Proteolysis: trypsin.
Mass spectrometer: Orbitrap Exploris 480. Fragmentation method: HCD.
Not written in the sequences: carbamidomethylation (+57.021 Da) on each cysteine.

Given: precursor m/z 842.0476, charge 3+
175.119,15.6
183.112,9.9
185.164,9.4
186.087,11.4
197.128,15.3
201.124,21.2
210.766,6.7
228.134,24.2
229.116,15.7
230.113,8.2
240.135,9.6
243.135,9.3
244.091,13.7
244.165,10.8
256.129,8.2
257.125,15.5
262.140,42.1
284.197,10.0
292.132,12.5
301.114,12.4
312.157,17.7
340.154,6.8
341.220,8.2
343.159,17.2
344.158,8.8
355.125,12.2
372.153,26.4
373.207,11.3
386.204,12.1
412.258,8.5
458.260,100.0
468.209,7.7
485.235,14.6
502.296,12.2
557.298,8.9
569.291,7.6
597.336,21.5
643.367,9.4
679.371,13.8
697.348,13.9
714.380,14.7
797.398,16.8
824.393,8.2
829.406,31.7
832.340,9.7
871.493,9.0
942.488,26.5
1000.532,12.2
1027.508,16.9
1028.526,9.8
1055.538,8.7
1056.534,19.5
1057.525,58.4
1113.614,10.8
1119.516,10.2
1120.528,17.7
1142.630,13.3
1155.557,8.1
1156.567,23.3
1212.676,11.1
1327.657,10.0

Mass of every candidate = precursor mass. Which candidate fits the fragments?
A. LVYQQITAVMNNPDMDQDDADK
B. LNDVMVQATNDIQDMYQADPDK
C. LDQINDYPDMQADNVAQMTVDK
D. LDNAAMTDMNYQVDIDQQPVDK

(D)
How many b and y ions match? 1 for A, 3 for B, 3 for C and 11 for D.

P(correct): 0.99
Peak identities: 458.260 is y4 | 1057.525 is y9 | 262.140 is y2 | 829.406 is y7 | 942.488 is y8 | 372.153 is DQQ internal | 228.134 is QV internal | 1156.567 is y10 | 201.124 is a2 | 312.157 is PVD internal | 343.159 is b3 | 229.116 is b2 | 257.125 is QQ internal | 197.128 is PV internal | 714.380 is y6 | 485.235 is b5 | 697.348 is y6-NH3 | 244.091 is DQ internal | 301.114 is DNA internal | 186.087 is NA internal | 832.340 is b8 | 468.209 is b5-NH3 | 569.291 is y5-NH3